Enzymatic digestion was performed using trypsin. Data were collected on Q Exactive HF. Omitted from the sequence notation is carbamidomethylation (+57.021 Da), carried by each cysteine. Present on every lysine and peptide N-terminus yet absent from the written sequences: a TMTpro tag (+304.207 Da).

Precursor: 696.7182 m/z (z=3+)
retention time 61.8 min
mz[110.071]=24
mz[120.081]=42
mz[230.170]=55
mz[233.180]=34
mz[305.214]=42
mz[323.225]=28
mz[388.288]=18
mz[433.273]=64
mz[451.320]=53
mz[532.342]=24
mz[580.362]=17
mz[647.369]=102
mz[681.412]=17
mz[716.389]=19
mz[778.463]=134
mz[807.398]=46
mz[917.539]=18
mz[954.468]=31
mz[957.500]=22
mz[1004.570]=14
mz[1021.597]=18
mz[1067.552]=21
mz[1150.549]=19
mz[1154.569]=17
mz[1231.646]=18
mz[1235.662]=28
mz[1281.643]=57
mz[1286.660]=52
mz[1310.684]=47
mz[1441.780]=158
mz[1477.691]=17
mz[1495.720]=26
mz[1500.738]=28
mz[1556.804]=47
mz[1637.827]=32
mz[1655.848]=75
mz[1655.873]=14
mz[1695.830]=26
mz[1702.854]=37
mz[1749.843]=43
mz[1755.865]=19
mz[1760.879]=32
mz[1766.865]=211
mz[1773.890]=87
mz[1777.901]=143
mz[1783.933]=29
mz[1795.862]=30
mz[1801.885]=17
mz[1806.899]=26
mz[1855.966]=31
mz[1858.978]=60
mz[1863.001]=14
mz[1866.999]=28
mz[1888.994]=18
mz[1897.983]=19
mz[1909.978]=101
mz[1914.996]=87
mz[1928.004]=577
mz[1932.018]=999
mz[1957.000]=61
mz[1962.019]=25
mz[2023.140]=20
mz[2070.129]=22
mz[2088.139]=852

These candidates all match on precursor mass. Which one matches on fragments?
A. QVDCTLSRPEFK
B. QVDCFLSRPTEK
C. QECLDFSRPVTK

QVDCFLSRPTEK, option B. The number of matched b and y ions is 9 for A, 16 for B and 4 for C.

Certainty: very high, 99%
Annotated peaks:
* 2088.139 = precursor
* 1441.780 = y9
* 778.463 = y4
* 647.369 = b3
* 433.273 = b1
* 451.320 = y1
* 1310.684 = b8
* 1556.804 = y10
* 807.398 = b4
* 305.214 = whole tag
* 120.081 = imm. F
* 1637.827 = b11
* 954.468 = b5
* 532.342 = b2
* 1067.552 = b6
* 917.539 = y5-NH3
* 1021.597 = y6
* 681.412 = y3
* 580.362 = y2
* 1004.570 = y6-NH3
* 1655.873 = y11